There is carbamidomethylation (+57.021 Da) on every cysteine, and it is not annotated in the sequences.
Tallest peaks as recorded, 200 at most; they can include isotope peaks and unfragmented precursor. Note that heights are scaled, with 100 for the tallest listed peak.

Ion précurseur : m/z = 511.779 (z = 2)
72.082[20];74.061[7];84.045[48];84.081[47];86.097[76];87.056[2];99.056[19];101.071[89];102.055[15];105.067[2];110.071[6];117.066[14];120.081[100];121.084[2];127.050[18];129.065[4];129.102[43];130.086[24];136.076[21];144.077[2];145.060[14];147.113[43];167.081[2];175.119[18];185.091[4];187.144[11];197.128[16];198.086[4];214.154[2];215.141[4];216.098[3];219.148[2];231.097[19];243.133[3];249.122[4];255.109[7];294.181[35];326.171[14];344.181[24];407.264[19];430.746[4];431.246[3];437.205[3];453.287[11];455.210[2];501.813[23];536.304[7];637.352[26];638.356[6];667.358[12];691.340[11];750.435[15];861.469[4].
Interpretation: GSQLTELFK
Posterior probability: 99%
Elemental formula: C46H75N11O15; Theoretical neutral mass: 1021.5444 Da; Matched intensity: 82%; Backbone bonds with an ion: 7 of 8; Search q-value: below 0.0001; Measured neutral mass: 1021.543 Da
Peak annotations: 147.113 y1, 294.181 y2, 407.264 y3, 536.304 y4, 637.352 y5, 750.435 y6, 145.060 b2, 129.102 y1-H2O, 130.086 y1-NH3, 861.469 y7-NH3, 430.746 y7-H2O^2+, 127.050 b2-H2O, 255.109 b3-H2O, 117.066 a2, 187.144 internal LT-CO, 197.128 internal LT-H2O, 198.086 internal SQ-H2O, 215.141 internal LT, 216.098 internal SQ, 231.097 internal TE, 243.133 internal EL, 326.171 internal LTE-H2O, 344.181 internal LTE, 74.061 immonium T, 84.045 immonium E-H2O, 84.081 immonium K-NH3, 86.097 immonium L/I, 101.071 immonium Q, 102.055 immonium E, 120.081 immonium F, 121.084 immonium F isotope, 431.246 y7-H2O^2+ isotope, 638.356 y5 isotope

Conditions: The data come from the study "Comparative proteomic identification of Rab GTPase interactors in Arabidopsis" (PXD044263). The sample was taken from Arabidopsis thaliana. Sample conditions: strain: Col-0; material: roots; treatment: naphthyl acetic acid; dose: 5 µM; time: 3 days after treatment (17 days growth); medium: 0.3x Murashige and Skoog, 1% sucrose, liquid; extract: anti-GFP co-immunoprecipitation of crosslinked microsomes. For digestion, trypsin was used. Mass spectrometer used: Q Exactive.